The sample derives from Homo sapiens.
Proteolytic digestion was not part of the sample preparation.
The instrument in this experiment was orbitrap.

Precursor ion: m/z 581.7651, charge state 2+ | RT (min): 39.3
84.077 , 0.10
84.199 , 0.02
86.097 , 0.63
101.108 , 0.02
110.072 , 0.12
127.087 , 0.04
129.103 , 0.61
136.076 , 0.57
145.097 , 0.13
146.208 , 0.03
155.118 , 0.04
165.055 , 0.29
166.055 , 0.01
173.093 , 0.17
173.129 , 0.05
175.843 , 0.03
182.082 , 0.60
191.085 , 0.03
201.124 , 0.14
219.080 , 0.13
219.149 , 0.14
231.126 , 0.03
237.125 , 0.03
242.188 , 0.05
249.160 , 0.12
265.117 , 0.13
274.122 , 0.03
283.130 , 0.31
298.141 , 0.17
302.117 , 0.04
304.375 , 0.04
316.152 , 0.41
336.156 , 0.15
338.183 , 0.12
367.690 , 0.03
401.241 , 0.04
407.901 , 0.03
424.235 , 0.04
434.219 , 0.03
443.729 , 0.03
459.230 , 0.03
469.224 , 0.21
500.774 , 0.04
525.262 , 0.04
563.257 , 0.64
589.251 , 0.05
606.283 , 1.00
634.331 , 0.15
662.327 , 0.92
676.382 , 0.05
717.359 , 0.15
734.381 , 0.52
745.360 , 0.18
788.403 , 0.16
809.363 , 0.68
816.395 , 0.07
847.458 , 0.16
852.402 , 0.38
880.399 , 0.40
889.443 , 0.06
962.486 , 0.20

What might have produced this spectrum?
RYNEVM[+15.9949]ATY (very high)

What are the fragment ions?
136.08 is immonium Y | 182.08 is y1 | 265.12 is y2-H2O | 283.13 is y2 | 336.16 is y3-H2O | 434.22 is b3 | 563.26 is b4 | 634.33 is a5 | 662.33 is b5 | 745.36 is b6-CH4SO | 809.36 is b6 | 852.40 is a7 | 880.40 is b7
Another precursor seems to contribute: LSDLKHMRY (2+), giving 201.12 is b2 | 316.15 is b3 | 338.18 is y2 | 469.22 is y3 | 606.28 is y4 | 734.38 is y5 | 847.46 is y6 | 962.49 is y7